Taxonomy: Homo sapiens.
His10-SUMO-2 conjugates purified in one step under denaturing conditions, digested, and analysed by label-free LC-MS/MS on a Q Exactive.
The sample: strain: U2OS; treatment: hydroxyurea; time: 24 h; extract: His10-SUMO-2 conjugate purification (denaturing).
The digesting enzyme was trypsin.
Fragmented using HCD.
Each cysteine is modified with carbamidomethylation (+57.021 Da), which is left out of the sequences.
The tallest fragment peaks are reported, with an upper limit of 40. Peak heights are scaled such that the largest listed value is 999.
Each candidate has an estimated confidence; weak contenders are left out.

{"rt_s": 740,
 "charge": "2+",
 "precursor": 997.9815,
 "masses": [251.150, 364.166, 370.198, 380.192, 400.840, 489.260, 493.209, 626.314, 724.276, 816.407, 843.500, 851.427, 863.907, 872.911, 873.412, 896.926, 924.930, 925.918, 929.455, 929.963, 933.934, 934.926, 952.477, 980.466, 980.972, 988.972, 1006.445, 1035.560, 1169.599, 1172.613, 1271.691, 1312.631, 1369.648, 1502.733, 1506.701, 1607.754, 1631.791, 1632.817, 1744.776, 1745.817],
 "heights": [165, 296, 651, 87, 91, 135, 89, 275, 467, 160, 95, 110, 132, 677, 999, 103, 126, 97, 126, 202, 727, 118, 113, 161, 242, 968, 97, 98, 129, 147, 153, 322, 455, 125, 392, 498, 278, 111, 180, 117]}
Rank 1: HLHTHGPRVHVCAECGK (confident)
PTMs: only the fixed ones
Formula: C83H131N31O23S2
Precursor error: +0.4 ppm
Explained intensity: 75%
Cleavages seen: 12 of 16
Source protein: Transcriptional repressor protein YY1 (YY1, P25490)
Observed mass: 1993.948 Da
Order not fixed by the main ion series: P7-V9, C12-A13, C15-G16
Fragment assignments:
364.166,y3
493.209,y4
724.276,y6
1312.631,y11
1369.648,y12
1506.701,y13
1607.754,y14
872.911,y15^2+
929.455,y16^2+
251.150,b2
489.260,b4
626.314,b5
1035.560,b9
1172.613,b10
1271.691,b11
1502.733,b13
1631.791,b14
816.407,b14^2+
924.930,b16^2+
863.907,y15-H2O^2+
370.198,b3-H2O
988.972,precursor-H2O^2+
873.412,y15^2+ isotope
929.963,y16^2+ isotope